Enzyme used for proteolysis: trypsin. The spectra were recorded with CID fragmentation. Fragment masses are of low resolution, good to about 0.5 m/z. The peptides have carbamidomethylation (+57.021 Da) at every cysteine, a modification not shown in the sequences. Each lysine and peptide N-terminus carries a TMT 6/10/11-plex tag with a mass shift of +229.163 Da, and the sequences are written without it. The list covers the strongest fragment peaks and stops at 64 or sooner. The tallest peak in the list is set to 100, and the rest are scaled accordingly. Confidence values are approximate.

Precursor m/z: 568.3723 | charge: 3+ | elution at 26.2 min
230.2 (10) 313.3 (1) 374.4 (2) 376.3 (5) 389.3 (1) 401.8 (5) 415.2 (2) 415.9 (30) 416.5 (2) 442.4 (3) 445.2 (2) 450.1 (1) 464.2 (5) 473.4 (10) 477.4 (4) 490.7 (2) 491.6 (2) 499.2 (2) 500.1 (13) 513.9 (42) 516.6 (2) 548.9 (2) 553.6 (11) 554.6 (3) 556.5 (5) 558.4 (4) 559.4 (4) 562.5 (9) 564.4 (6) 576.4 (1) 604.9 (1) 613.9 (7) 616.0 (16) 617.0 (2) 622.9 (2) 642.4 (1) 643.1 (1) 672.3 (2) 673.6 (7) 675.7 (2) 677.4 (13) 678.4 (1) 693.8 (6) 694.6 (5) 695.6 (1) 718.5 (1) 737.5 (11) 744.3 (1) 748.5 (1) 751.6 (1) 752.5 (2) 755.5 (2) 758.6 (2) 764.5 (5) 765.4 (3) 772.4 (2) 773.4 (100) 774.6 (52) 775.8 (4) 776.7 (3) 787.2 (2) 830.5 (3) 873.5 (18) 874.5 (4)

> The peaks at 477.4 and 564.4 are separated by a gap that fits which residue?
Delta = 87.0; match: serine (S) (residue mass 87.0).

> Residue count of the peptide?
10 residues.

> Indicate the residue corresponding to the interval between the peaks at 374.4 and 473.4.
The spacing comes out at 99.0. That corresponds to valine (V), residue mass 99.1.

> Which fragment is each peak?
376.3 -> y1, 477.4 -> y2, 564.4 -> y3, 677.4 -> y4, 873.5 -> y6, 616.0 -> y7²⁺, 374.4 -> b2, 473.4 -> b3, 415.9 -> b4²⁺, 513.9 -> b6²⁺, 613.9 -> b8²⁺, 562.5 -> parent-H2O³⁺, 678.4 -> y4 13C, 874.5 -> y6 13C

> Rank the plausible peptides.
SGVKPVLSTK, 99%

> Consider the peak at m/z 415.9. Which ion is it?
The peak at m/z 415.9 is assigned to b4²⁺, which represents the first 4 residues (SGVK), charge 2+.

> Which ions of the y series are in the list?
y1, y2, y3, y4, y6 and y7.

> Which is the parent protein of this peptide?
(E3-independent) E2 ubiquitin-conjugating enzyme (UBE2O, Q9C0C9, Homo sapiens), residues 280 to 289 (not unique: other genes encoding it, 1).